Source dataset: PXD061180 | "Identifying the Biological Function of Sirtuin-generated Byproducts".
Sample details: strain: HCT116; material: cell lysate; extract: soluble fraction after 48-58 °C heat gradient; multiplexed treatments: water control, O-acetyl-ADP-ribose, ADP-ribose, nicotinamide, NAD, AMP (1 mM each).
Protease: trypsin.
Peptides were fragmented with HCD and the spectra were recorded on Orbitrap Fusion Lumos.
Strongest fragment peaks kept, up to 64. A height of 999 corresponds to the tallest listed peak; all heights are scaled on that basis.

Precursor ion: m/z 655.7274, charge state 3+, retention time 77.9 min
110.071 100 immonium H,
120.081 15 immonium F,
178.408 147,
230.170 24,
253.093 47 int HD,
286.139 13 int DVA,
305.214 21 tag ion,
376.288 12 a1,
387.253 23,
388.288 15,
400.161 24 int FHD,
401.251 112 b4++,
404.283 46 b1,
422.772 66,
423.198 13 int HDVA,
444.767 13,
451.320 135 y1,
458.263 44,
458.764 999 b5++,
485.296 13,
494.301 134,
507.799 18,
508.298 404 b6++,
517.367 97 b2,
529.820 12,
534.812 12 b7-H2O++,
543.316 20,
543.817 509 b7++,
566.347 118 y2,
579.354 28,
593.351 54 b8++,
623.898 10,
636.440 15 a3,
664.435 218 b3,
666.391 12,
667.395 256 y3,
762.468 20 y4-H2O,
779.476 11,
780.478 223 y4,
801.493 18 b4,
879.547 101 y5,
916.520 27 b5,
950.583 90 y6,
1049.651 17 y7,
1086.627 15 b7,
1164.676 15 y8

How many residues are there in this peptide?
12 residues in total.

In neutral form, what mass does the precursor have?
1964.160 Da, the result of (m/z minus 1.00728) times 3.

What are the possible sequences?
(tmtpro)-VIFHDVAVLTDK(tmtpro), probability 0.99